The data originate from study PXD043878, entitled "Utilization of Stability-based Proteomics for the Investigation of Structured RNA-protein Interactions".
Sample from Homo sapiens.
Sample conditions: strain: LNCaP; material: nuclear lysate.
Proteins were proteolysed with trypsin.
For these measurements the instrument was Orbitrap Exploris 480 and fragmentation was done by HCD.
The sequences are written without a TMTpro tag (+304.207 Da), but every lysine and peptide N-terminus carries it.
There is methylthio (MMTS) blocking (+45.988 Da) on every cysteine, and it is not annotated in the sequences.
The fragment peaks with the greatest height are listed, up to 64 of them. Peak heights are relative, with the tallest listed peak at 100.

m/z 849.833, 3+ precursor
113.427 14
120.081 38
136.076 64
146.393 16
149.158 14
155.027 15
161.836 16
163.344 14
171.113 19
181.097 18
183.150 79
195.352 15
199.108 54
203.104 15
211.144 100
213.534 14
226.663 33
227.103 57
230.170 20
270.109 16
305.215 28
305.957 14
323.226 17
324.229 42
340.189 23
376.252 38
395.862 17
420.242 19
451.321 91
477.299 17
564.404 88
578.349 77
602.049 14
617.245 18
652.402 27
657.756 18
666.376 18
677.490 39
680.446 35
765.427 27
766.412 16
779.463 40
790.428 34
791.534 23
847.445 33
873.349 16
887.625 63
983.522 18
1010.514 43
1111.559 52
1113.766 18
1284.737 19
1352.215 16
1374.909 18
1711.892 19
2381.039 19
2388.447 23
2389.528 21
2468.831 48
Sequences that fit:
* ATTPDGYTPELPLPLIIK, very strong, 99%
Modified residues: only the fixed ones
Molecular formula: C107[13C]14H197N21[15N]4O33
Explained intensity: 41%
Backbone bonds with an ion: 11 of 17
Source protein: Desmocollin-2 (DSC2, Q02487)
Ion assignments:
Y immonium: 136.076
int. PDG: 270.109
cleaved tag: 305.215
int. LPL: 324.229
int. PEL: 340.189
b1: 376.252
y1: 451.321
b2: 477.299
y2: 564.404
b3: 578.349
y3: 677.490
b5: 790.428
b6: 847.445
y5: 887.625
b7: 1010.514
b8: 1111.559